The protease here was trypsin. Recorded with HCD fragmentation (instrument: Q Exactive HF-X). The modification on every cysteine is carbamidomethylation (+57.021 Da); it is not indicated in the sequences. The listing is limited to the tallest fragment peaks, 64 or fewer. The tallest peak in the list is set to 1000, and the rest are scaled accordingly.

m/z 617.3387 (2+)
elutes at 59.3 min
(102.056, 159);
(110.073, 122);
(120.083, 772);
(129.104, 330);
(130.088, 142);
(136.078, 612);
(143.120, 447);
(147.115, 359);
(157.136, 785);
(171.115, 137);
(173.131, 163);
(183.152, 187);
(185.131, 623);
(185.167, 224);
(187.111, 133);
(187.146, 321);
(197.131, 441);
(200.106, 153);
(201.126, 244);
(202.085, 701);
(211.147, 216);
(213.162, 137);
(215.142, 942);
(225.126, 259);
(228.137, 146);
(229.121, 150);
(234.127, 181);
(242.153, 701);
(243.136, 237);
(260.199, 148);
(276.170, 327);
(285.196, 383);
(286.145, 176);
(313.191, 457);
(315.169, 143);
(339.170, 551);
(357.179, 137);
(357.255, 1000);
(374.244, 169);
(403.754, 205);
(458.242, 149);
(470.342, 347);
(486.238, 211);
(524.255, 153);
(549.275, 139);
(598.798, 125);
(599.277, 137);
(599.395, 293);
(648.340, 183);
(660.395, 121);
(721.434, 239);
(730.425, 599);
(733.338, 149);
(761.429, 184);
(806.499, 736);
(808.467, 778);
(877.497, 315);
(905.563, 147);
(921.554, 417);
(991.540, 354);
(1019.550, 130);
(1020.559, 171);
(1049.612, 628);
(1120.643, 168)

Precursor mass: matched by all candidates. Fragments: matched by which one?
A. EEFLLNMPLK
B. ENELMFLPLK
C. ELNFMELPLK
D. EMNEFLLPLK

The answer is C.

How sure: high
Marked peaks: 147.12 -> y(1) +K; 260.20 -> y(2) +L; 357.26 -> y(3) +P; 470.34 -> y(4) +L; 730.43 -> y(6) +ME; 877.50 -> y(7) +F; 991.54 -> y(8) +N; 243.14 -> b(2) +EL; 357.18 -> b(3) +N; 129.10 -> y(1)-H2O; 130.09 -> y(1)-NH3; 225.13 -> b(2)-H2O; 339.17 -> b(3)-H2O; 486.24 -> b(4)-H2O; 102.06 -> a(1); 215.14 -> a(2); 120.08 -> Imm-F
Likely interfering peptide: LAGALSSFLNIK, charge 2, m/z 617.37; its peaks: 185.13 -> b(2); 242.15 -> b(3); 313.19 -> b(4); 374.24 -> y(3); 721.43 -> y(6); 808.47 -> y(7); 921.55 -> y(8); 1049.61 -> y(10); 1120.64 -> y(11)